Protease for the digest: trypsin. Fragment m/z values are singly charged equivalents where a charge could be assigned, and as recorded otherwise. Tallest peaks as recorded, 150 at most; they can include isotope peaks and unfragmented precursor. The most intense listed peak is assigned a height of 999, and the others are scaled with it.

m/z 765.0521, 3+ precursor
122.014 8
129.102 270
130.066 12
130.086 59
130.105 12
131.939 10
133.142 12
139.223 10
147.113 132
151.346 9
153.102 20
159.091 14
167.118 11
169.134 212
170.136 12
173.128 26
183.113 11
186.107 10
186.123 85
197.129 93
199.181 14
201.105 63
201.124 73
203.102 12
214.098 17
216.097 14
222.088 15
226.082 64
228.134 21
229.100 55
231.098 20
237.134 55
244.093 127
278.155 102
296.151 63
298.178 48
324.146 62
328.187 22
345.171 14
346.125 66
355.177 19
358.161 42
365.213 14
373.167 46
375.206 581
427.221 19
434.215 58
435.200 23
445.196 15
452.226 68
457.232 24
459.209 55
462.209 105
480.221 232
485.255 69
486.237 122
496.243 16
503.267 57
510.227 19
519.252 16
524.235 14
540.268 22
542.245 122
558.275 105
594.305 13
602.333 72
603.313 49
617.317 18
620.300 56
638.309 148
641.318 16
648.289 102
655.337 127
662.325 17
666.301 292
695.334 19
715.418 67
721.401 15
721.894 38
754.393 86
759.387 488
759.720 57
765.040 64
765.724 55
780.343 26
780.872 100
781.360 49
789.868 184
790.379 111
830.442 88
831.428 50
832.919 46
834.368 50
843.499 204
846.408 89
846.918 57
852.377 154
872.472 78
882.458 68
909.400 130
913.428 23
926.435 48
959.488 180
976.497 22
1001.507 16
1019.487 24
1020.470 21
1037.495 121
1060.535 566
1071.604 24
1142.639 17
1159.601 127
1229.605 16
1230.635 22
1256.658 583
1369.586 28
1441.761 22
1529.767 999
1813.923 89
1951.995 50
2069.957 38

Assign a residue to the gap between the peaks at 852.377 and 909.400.
That is a gap of 57.023, so it matches glycine (G) (residue mass 57.021).

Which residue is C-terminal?
Lysine [K].

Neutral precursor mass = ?
Taking the proton mass 1.00728 off the m/z and then multiplying by 3 gives 2292.134 Da.

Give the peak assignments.
129.102 = y1-H2O+, 130.086 = y1-NH3+, 130.105 = y1-H2O+ iso1, 147.113 = y1+, 159.091 = imm. W, 169.134 = internal-PV-CO, 170.136 = internal-PV-CO iso1, 173.128 = internal-VT-CO, 183.113 = internal-VT-H2O, 186.123 = internal-GK, 197.129 = internal-PV, 201.105 = internal-PM-CO, 201.124 = internal-VT, 203.102 = internal-TE-CO, 216.097 = a2+, 226.082 = b2-H2O+, 228.134 = internal-VQ, 229.100 = internal-PM, 231.098 = internal-TE, 237.134 = internal-VH, 244.093 = b2+, 278.155 = y2+, 296.151 = internal-HW-CO, 298.178 = internal-PVT, 324.146 = internal-HW, 328.187 = internal-DIV, 345.171 = internal-WW-CO, 346.125 = internal-TED, 358.161 = internal-EDI, 373.167 = internal-WW, 375.206 = y3+, 427.221 = internal-PVTE, 445.196 = internal-VTED, 452.226 = a4+, 457.232 = internal-EDIV, 459.209 = internal-TEDI, 462.209 = b4-H2O+, 480.221 = b4+, 485.255 = y4-H2O+, 486.237 = y4-NH3+, 503.267 = y4+, 510.227 = internal-HWW, 519.252 = b8++, 542.245 = internal-PVTED, 602.333 = y5+, 617.317 = b10++, 638.309 = a5+, 648.289 = b5-H2O+, 666.301 = b5+, 715.418 = y6+, 759.387 = prec-NH3+++, 759.720 = prec-NH3+++ iso1, 780.872 = b13-H2O++, 781.360 = b13-NH3++, 789.868 = b13++, 830.442 = y7+, 834.368 = b6-H2O+, 846.408 = b14++, 852.377 = b6+, 909.400 = b7+, 959.488 = y8+, 1019.487 = b8-H2O+, 1020.470 = b8-NH3+, 1037.495 = b8+, 1060.535 = y9+, 1159.601 = y10+, 1256.658 = y11+, 1441.761 = y13+, 1813.923 = y15+

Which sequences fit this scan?
ENVHWWGKPVTEDIVQPMK
Match confidence: near certain, 99%